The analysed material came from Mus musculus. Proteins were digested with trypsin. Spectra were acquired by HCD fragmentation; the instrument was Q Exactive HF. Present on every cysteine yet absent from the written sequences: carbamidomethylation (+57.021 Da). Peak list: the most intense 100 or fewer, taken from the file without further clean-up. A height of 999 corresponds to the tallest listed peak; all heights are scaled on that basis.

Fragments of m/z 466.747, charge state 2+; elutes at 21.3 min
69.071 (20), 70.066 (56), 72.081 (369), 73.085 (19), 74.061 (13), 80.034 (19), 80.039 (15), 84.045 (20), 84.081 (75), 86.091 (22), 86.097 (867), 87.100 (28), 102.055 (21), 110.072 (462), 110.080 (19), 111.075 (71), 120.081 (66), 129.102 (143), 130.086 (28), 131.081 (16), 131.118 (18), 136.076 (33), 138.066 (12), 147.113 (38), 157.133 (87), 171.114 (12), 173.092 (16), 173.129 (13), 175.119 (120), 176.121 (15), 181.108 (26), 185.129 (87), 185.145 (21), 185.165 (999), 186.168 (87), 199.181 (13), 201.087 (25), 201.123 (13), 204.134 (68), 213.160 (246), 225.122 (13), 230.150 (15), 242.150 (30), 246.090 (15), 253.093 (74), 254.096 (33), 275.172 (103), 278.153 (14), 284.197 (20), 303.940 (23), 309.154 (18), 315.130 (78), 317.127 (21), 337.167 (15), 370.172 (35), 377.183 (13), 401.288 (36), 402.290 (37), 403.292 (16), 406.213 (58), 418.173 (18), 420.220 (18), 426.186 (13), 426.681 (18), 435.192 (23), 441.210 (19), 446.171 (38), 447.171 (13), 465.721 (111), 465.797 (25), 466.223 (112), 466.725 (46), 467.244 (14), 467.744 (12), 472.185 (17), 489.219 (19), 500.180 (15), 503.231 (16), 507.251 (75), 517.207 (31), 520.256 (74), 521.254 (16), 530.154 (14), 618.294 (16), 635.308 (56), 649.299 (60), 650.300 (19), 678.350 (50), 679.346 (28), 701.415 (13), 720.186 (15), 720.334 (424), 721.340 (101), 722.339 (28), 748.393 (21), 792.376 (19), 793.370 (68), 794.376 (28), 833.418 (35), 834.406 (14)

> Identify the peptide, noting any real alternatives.
VIAENMAGK - 0.99

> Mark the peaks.
* 72.08 = immonium V
* 73.09 = immonium V isotope
* 84.05 = immonium E-H2O
* 84.08 = immonium K-NH3
* 86.10 = immonium L/I
* 87.10 = immonium L/I isotope
* 102.06 = immonium E
* 129.10 = y1-H2O
* 130.09 = y1-NH3
* 147.11 = y1
* 157.13 = int IA-CO
* 173.09 = int AE-CO
* 185.13 = int IA
* 185.17 = a2
* 186.17 = a2 isotope
* 201.09 = int AE
* 204.13 = y2
* 213.16 = b2
* 246.09 = int NM
* 275.17 = y3
* 284.20 = b3
* 315.13 = int AEN
* 317.13 = int NMA
* 406.21 = y4
* 446.17 = int AENM
* 447.17 = int AENM isotope
* 503.23 = y5-NH3
* 520.26 = y5
* 649.30 = y6
* 650.30 = y6 isotope
* 720.33 = y7
* 721.34 = y7 isotope
* 722.34 = y7 2nd isotope
* 833.42 = y8